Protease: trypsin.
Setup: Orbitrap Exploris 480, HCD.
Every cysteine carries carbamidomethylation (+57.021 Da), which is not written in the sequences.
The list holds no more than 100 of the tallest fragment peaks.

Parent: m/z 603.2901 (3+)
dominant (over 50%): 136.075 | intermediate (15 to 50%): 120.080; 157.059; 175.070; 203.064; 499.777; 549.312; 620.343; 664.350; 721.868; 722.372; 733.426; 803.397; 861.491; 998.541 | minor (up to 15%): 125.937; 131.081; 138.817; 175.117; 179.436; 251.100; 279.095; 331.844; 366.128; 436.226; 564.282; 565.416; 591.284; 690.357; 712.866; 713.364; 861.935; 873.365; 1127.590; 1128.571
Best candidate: SDYDSLEHQLALFNR [99%]
Modifications: none
Calculated mass: 1806.8537 Da
Bonds covered: 11 of 14
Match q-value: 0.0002
Observed mass: 1806.848 Da
Peak identities: imm F 120.08, imm Y 136.08, a2 175.07, y1 175.12, b2 203.06, internal DY-CO 251.10, internal DY 279.10, b3 366.13, y3 436.23, y8 2+ 499.78, y4 549.31, y5 620.34, y11 2+ 664.35, y12-H2O 2+ 712.87, y12-NH3 2+ 713.36, y12 2+ 721.87, y12 2+ isotope 722.37, y6 733.43, y13 2+ 803.40, y7 861.49, y8 998.54, y9 1127.59